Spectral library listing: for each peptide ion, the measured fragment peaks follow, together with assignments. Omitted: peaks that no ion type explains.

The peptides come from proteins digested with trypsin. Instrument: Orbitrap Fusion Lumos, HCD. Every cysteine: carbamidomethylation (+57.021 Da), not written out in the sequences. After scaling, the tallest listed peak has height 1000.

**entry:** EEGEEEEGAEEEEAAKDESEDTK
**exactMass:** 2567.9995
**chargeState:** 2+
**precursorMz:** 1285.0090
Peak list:
(129.103 : 307) = y1-H2O
(147.113 : 215) = y1
(187.072 : 832) = int EG
(231.098 : 187) = a2
(241.082 : 740) = b2-H2O
(248.161 : 1000) = y2
(259.093 : 773) = b2
(298.104 : 631) = b3-H2O
(316.114 : 676) = b3
(363.188 : 333) = y3
(370.124 : 277) = int EEE-H2O
(388.136 : 381) = int EEE
(427.147 : 668) = b4-H2O
(445.158 : 368) = b4
(556.189 : 430) = b5-H2O
(574.200 : 244) = b5
(579.263 : 396) = y5
(685.231 : 224) = b6-H2O
(708.305 : 508) = y6
(823.332 : 766) = y7
(951.428 : 734) = y8
(1022.466 : 655) = y9
(1093.502 : 645) = y10
(1222.546 : 405) = y11
(1351.588 : 378) = y12
(1480.630 : 379) = y13
(1591.659 : 244) = y14-H2O
(1609.671 : 393) = y14
(1680.708 : 204) = y15
(1737.733 : 475) = y16
Probability correct: 0.99

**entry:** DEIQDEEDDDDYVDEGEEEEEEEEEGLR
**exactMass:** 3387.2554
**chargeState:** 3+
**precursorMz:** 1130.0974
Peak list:
(175.119 : 738) = y1
(245.077 : 578) = b2
(345.225 : 1000) = y3
(358.162 : 375) = b3
(474.268 : 617) = y4
(603.311 : 691) = y5
(730.291 : 416) = b6
(732.354 : 735) = y6
(782.321 : 391) = y13^2
(859.334 : 468) = b7
(861.399 : 788) = y7
(904.357 : 929) = y15^2
(953.889 : 474) = y16^2
(990.440 : 927) = y8
(1119.484 : 917) = y9
(1248.525 : 794) = y10
(1319.442 : 606) = b11
(1377.572 : 756) = y11
(1482.506 : 788) = b12
(1581.574 : 999) = b13
Probability correct: 0.99

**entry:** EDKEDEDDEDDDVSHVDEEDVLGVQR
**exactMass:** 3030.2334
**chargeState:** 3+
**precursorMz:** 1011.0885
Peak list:
(175.119 : 171) = y1
(225.098 : 131) = int SH
(244.130 : 106) = int DK
(245.077 : 102) = b2
(303.178 : 89) = y2
(324.167 : 83) = int VSH
(355.162 : 196) = b3-H2O
(373.172 : 92) = b3
(459.268 : 235) = y4
(475.132 : 70) = int DEDD
(484.204 : 220) = b4-H2O
(502.214 : 131) = b4
(572.352 : 174) = y5
(599.232 : 131) = b5-H2O
(617.242 : 89) = b5
(671.421 : 417) = y6
(698.348 : 134) = y12^2
(741.863 : 81) = y13^2
(786.448 : 190) = y7
(915.491 : 183) = y8
(1026.523 : 67) = y9-H2O
(1044.534 : 373) = y9
(1143.487 : 66) = y20^2
(1159.560 : 1000) = y10
(1258.629 : 638) = y11
(1265.523 : 80) = y22^2
(1395.687 : 205) = y12
(1432.452 : 75) = b12-H2O
(1482.719 : 272) = y13
Probability correct: 0.99